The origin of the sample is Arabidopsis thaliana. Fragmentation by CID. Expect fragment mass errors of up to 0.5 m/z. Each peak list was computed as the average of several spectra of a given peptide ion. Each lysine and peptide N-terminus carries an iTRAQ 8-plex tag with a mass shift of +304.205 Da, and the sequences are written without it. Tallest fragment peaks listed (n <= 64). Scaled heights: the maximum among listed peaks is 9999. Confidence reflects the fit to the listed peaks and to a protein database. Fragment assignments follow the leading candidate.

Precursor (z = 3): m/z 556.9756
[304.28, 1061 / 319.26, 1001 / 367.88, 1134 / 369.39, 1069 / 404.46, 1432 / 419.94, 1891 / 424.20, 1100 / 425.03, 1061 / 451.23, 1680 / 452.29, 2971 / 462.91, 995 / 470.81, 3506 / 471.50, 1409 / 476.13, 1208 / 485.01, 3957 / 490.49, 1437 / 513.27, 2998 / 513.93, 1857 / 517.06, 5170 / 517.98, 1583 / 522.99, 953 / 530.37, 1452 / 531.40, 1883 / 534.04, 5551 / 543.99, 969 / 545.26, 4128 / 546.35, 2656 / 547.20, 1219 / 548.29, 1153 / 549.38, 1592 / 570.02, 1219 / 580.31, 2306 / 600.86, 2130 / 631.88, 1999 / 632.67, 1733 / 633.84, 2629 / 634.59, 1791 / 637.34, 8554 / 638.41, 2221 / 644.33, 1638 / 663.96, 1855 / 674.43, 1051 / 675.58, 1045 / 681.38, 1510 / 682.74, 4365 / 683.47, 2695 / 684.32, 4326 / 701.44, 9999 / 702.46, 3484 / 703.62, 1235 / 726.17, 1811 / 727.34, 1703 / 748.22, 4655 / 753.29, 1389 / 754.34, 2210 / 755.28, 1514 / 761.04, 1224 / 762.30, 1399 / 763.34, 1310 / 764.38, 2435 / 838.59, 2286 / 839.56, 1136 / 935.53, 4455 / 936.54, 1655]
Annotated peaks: 304.28 is y2 +ER, 531.40 is y4 +QV, 644.33 is y5 +I, 701.44 is y6 +G, 419.94 is y7^2 +H, 935.53 is y8 +P, 517.06 is y9^2 +P, 545.26 is y10^2 +G, 452.29 is b1 +F, 580.31 is b2 +Q, 637.34 is b3 +G, 485.01 is b6^2 +PPH, 570.02 is b8^2 +GI, 633.84 is b9^2 +Q, 683.47 is b10^2 +V, 748.22 is b11^2 +E, 513.27 is b7^2 or y4-18, 638.41 is b3 M+1, 702.46 is y6 M+1, 936.54 is y8 M+1
Matches:
1. FQGPPHGIQVER (prob. 0.99)
Calculated monoisotopic mass: 1667.9050 Da | Explained intensity: 47% | Bond coverage: 11 of 11 | Protein match: Ribulose bisphosphate carboxylase large chain (rbcL, O03042) | Residues: 148-159 | Protein's organism: Arabidopsis thaliana